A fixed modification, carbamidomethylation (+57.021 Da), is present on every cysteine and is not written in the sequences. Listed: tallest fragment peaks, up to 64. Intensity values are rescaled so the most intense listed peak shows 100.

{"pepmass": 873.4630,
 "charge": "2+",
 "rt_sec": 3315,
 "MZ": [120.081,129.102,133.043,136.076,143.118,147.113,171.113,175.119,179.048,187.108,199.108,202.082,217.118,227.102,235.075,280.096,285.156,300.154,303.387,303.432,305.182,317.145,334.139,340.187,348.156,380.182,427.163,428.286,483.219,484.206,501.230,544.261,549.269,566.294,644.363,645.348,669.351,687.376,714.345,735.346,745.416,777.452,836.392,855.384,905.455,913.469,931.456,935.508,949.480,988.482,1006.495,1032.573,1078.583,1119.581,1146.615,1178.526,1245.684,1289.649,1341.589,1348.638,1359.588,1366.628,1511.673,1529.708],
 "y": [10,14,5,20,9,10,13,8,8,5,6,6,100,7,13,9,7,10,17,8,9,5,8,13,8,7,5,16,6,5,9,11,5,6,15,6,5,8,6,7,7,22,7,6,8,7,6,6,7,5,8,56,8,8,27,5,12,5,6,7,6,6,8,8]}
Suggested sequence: VANSEVNPGTPLSYAVK 0.90
Error: +6.8 ppm | Matched intensity: 31% | Bond coverage: 7 of 16 | Protein match: Sushi, von Willebrand factor type A, EGF and pentraxin domain-containing protein 1 (Svep1, A0A2B4RGS4) | Protein's organism: Stylophora pistillata | Stretches of unproven order: V1-A2, S4-E5, P8-T10, P11-V16
Matched peaks:
y1-H2O+ 129.102
imm. Y 136.076
a2+ 143.118
y1+ 147.113
b2+ 171.113
b3+ 285.156
b5-H2O+ 483.219
b5-NH3+ 484.206
b5+ 501.230
b7+ 714.345
y7+ 777.452
y10+ 1032.573
y11+ 1146.615
y12+ 1245.684

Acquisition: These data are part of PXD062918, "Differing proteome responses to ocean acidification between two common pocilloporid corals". This sample is of Stylophora pistillata origin. Digestion enzyme: trypsin. Fragmentation method: HCD.